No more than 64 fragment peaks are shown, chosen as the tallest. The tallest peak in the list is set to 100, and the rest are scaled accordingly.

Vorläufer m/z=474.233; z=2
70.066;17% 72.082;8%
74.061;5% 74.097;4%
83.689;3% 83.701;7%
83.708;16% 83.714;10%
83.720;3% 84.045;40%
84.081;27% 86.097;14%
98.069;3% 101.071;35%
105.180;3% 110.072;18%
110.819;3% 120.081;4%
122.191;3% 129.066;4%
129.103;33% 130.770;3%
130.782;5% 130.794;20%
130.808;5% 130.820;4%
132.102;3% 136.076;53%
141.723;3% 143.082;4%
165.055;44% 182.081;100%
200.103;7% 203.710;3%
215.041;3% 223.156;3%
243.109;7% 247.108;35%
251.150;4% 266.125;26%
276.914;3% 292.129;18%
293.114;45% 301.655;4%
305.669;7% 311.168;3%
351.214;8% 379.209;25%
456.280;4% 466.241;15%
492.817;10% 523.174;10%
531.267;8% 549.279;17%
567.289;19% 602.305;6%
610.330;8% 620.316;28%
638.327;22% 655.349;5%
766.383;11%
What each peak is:
74.061	immonium T
84.045	immonium Q-NH3
86.097	immonium L/I
101.071	a2
110.072	immonium H
129.066	b2
136.076	immonium Y
182.081	y1
200.103	AQ internal
223.156	HL-CO internal
251.150	HL internal
266.125	b3
292.129	y2-H2O
293.114	y2-NH3
351.214	a4
379.209	b4
466.241	b5
549.279	b6-H2O
567.289	b6
610.330	a7
620.316	b7-H2O
638.327	b7
766.383	b8
Rank 1: AGHLSTAQY (prob. 99%)
Molecular formula: C41H62N12O14 | Intensity explained: 61% | Bond coverage: 7 of 8 | Protein match: Eukaryotic translation initiation factor 4 gamma 1 (EIF4G1, Q04637) | Residues whose order the peaks leave open: A1-G2

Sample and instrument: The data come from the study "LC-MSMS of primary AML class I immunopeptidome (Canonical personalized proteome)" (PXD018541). Organism(s): Homo sapiens. Experimental condition: material: leukemic blasts; clinical group: acute myeloid leukemia; extract: MHC class I peptides. Protease digestion: not performed. Tandem mass spectra were obtained on Q Exactive HF.